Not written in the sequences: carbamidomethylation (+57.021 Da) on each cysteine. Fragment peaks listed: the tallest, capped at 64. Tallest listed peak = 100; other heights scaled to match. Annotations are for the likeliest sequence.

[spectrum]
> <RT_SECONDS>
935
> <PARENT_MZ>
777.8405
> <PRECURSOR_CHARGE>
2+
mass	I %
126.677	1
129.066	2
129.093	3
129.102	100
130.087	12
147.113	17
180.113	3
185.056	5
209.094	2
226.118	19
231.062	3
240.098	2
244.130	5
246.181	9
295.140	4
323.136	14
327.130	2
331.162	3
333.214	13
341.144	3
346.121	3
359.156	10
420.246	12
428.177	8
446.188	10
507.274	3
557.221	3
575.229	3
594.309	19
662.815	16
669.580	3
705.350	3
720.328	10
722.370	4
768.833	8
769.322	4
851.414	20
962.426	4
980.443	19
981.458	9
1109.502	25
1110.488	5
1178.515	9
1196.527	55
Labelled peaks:
y1+: 147.113
y2+: 246.181
y3+: 333.214
y4+: 420.246
y5+: 507.274
y6+: 594.309
y7+: 722.370
y8+: 851.414
y9+: 980.443
y10+: 1109.502
y11+: 1196.527
y12++: 662.815
y13++: 720.328
b2+: 231.062
b3+: 359.156
b4+: 446.188
b5+: 575.229
y1-H2O+: 129.102
y1-NH3+: 130.087
y7-NH3+: 705.350
y11-H2O+: 1178.515
b3-H2O+: 341.144
b4-H2O+: 428.177
b5-H2O+: 557.221
a3+: 331.162
precursor-H2O++: 768.833
precursor-NH3++: 769.322
internal DK: 244.130
Peptide call: N(+0.98)DKSEEEQSSSSVK (prob. 99%)
Modified residues: deamidation on N1; Molecular formula: C60H99N17O31; Precursor mass error: -1.8 ppm; Explained intensity: 83%; Bond coverage: 13 of 13; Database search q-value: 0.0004; Organism: Homo sapiens; Observed mass: 1553.666 Da

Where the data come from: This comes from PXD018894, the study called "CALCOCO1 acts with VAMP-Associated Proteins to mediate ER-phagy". The specimen is from Homo sapiens. The sample: strain: Flp-In T-REx HEK293; material: cell lysate; genotype: stable expression of EGFP-CALCOCO1; treatment: bait: EGFP-CALCOCO1; extract: GFP immunoprecipitate. Enzymatic digestion was performed using trypsin. Acquired on Q Exactive with HCD.